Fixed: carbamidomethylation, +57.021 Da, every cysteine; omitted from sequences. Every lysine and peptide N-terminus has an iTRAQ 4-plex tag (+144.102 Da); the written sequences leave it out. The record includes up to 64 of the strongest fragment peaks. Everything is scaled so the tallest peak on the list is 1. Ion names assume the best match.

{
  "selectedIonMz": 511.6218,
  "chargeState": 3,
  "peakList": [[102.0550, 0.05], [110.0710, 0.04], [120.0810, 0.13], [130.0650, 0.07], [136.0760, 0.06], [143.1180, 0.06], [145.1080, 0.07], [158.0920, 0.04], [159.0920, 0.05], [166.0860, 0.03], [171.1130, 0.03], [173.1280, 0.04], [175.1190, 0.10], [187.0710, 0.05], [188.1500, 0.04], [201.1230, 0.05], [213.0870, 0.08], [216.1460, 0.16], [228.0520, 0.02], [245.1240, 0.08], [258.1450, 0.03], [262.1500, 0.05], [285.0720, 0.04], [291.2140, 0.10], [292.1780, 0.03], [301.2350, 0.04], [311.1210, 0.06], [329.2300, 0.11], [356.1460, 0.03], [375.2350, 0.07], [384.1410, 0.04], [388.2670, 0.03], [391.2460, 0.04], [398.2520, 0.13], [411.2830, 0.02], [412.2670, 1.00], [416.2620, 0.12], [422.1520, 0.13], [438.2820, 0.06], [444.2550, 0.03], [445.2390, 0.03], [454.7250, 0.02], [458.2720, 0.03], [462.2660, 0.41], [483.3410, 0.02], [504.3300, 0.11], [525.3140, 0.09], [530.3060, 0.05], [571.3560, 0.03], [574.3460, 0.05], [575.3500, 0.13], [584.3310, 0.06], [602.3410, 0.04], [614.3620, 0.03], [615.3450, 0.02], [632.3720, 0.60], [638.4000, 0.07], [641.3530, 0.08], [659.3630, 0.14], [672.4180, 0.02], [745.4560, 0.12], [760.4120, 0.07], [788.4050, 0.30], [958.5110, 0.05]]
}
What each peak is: 175.1190 = y1 +R; 262.1500 = y2 +S; 375.2350 = y3 +L; 462.2660 = y4 +S; 575.3500 = y5 +I; 632.3720 = y6 +G; 745.4560 = y7 +L; 216.1460 = b1 +A; 329.2300 = b2 +L; 416.2620 = b3 +S; 602.3410 = b4 +W; 659.3630 = b5 +G; 788.4050 = b6 +E; 958.5110 = b8 +LG; 158.0920 = y1-NH3; 245.1240 = y2-NH3; 444.2550 = y4-H2O; 445.2390 = y4-NH3; 614.3620 = y6-H2O; 615.3450 = y6-NH3; 398.2520 = b3-H2O; 584.3310 = b4-H2O; 641.3530 = b5-H2O; 188.1500 = a1; 301.2350 = a2; 388.2670 = a3; 574.3460 = a4; 760.4120 = a6; 143.1180 = int LG-CO; 171.1130 = int LG; 173.1280 = int LS-CO; 187.0710 = int GE; 201.1230 = int LS; 258.1450 = int GIS; 102.0550 = imm E; 159.0920 = imm W; 145.1080 = intact tag
Match: ALSWGELGISLSR 0.99
Modified residues: only the fixed ones
Formula: C66[13C]3H113N18[15N]O20
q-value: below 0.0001
Species: Mus musculus

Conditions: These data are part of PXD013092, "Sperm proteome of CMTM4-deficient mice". organism=Mus musculus. Digestion enzyme: trypsin. Source instrument: Q Exactive.